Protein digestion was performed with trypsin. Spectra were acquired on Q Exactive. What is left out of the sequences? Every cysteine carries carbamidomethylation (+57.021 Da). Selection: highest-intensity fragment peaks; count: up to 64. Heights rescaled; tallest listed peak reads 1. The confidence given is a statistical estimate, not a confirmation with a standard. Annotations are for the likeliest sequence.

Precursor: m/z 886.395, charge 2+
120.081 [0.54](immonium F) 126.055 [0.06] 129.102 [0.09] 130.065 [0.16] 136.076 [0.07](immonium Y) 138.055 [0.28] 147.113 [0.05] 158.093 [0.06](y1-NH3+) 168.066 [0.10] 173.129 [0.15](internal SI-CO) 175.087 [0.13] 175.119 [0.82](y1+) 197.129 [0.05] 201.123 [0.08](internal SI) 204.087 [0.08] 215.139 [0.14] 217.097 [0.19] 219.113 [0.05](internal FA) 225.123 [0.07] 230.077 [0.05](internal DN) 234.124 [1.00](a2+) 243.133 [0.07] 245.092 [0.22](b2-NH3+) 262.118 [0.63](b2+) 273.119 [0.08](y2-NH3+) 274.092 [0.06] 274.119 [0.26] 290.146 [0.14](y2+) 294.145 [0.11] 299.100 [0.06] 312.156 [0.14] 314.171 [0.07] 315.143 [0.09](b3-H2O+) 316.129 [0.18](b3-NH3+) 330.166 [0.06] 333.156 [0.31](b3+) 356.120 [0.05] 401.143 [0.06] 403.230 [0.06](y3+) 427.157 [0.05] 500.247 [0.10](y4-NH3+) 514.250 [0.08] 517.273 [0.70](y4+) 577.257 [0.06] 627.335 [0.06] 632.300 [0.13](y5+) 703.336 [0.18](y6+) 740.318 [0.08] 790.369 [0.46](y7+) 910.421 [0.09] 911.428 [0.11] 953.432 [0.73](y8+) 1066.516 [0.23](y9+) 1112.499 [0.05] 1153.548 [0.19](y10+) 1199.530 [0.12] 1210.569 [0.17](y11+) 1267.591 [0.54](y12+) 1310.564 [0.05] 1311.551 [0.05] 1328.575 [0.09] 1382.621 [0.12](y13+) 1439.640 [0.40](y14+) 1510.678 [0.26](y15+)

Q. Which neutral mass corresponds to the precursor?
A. It comes to 1770.775 Da, via (m/z − 1.00728) × 2.

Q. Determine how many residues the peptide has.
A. Residues: 17.

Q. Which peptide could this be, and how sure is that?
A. {"NFAGDGGSIYSADNLDR": 0.99}

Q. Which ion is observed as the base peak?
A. Identity of m/z 234.124: a2+ - the first 2 residues (NF), charge 1+, minus CO.

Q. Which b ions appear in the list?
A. b2 and b3.

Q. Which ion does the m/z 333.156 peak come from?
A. m/z: 333.156 | Ion: b3+ | Description: the first 3 residues (NFA), charge 1+

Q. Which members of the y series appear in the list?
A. y1, y2, y3, y4, y5, y6, y7, y8, y9, y10, y11, y12, y13, y14 and y15.